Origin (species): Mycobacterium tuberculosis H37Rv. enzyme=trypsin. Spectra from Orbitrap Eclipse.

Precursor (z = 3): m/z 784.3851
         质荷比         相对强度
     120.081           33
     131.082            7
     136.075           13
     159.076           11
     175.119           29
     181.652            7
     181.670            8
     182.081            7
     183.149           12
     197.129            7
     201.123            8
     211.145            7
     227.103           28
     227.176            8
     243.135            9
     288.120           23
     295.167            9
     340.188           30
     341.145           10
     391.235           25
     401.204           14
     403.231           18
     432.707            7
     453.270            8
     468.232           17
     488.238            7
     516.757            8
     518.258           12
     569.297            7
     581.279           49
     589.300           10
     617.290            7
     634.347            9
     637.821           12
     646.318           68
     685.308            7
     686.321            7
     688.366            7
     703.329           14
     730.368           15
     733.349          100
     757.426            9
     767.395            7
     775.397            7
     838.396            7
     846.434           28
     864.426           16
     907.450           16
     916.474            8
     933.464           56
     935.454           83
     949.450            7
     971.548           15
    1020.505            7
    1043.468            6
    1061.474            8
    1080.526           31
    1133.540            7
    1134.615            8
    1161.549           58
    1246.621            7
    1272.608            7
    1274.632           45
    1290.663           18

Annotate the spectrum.
733.349 → y7
646.318 → y6
933.464 → y9
120.081 → imm(F)
1080.526 → y10
175.119 → y1
846.434 → y8
288.120 → b3
403.231 → y3
1290.663 → y12
401.204 → b4
703.329 → b7
518.258 → y4
183.149 → PL-CO internal
159.076 → b2
589.300 → y5
243.135 → EL internal
201.123 → LS internal
1061.474 → b11
685.308 → b7-H2O
211.145 → PL internal
488.238 → b5
569.297 → PSSSPL internal
131.082 → a2
1043.468 → b11-H2O

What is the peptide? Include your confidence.
SAELSQSPSSSPLFSLSGADIDR
Assignment confidence: 99%